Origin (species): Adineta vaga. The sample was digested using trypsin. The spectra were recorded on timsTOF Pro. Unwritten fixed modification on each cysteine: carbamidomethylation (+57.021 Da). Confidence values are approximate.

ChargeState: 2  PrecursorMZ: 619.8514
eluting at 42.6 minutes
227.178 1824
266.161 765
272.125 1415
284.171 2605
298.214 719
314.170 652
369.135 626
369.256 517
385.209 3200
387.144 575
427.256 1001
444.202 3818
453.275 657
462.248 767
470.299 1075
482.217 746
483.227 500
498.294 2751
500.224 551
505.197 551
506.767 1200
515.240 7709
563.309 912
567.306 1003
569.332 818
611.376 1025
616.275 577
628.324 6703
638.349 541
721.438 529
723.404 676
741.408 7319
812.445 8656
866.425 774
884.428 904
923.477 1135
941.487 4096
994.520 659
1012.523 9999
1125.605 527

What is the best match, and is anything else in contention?
* LLAEALIACHK, almost certain, 99%

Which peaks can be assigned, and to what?
284.171 y2 +HK | 444.202 y3 +C | 515.240 y4 +A | 628.324 y5 +I | 741.408 y6 +L | 812.445 y7 +A | 941.487 y8 +E | 1012.523 y9 +A | 506.767 y9²⁺ | 1125.605 y10 +L | 563.309 y10²⁺ | 227.178 b2 +LL | 298.214 b3 +A | 427.256 b4 +E | 498.294 b5 +A | 611.376 b6 +L | 266.161 y2-H2O | 923.477 y8-H2O | 994.520 y9-H2O | 470.299 a5 | 272.125 internal AEA | 314.170 internal LAE | 369.135 internal ACH | 385.209 internal LAEA | 482.217 internal IACH

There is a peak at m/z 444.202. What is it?
That peak, m/z 444.202, is y3: the last 3 residues (CHK), charge 1+.